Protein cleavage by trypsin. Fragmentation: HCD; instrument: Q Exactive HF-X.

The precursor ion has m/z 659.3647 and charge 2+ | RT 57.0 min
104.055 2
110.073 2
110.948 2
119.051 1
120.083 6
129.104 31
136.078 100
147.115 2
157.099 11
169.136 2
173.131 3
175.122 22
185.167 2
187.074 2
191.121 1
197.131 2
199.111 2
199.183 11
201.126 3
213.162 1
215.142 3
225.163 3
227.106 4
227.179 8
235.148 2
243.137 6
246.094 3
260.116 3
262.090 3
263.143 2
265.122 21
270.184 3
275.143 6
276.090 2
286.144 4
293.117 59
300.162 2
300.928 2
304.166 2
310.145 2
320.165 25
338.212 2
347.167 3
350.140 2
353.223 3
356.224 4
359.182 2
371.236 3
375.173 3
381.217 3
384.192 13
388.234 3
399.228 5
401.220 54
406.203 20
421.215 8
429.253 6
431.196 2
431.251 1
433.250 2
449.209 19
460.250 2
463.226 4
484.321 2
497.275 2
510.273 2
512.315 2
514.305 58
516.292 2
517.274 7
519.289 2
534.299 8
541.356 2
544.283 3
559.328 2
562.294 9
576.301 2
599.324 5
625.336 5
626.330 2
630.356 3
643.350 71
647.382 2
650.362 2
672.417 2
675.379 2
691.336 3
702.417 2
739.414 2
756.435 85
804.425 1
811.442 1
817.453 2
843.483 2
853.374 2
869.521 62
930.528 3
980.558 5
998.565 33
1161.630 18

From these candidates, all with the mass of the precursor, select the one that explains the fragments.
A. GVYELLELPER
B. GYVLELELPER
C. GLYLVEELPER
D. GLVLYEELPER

Choice A, GVYELLELPER. Matched fragment ions of the b and y series: 15 for A, 12 for B, 7 for C and 8 for D.

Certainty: confident
Annotated peaks: a_2 = 129.10; Y immonium = 136.08; b_2 = 157.10; y_1 = 175.12; int(PE-CO) = 199.11; int(LL-CO) = 199.18; int(EL-CO) = 215.14; int(PE) = 227.11; int(LL) = 227.18; int(VY-CO) = 235.15; int(EL) = 243.14; int(VY) = 263.14; int(YE-CO) = 265.12; int(YE) = 293.12; y_2 = 304.17; b_3 = 320.17; int(ELL-H2O) = 338.21; int(ELL) = 356.22; y_3-NH3 = 384.19; y_3 = 401.22; int(YEL) = 406.20; a_4 = 421.22; b_4-H2O = 431.20; b_4 = 449.21; y_4-NH3 = 497.28; y_4 = 514.31; int(YELL) = 519.29; a_5 = 534.30; b_5-H2O = 544.28; b_5 = 562.29; y_5-H2O = 625.34; y_5 = 643.35; a_6 = 647.38; precursor-H2O++ = 650.36; b_6 = 675.38; y_6-NH3 = 739.41; y_6 = 756.44; b_7 = 804.43; y_7 = 869.52; y_8-H2O = 980.56; y_8 = 998.57; y_9 = 1161.63